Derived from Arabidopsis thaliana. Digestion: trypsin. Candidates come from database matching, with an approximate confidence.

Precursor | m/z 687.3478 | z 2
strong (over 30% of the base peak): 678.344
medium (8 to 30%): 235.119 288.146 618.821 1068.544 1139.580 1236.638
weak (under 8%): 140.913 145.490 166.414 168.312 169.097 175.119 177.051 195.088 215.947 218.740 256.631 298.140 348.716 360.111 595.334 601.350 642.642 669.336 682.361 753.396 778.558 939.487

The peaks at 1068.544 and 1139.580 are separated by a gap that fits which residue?
A difference of 71.036 is observed; it matches alanine (A), residue mass 71.037.

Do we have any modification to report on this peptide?
No modifications to list.

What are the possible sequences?
HPAESVASPVSHR, high

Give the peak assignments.
678.344 -> p-18^2+, 1139.580 -> y11, 235.119 -> b2, 1236.638 -> y12, 1068.544 -> y10, 618.821 -> y12^2+, 288.146 -> b3-18, 753.396 -> y7, 939.487 -> y9, 682.361 -> y6, 595.334 -> y5, 175.119 -> y1, 298.140 -> internal PAE, 169.097 -> internal PA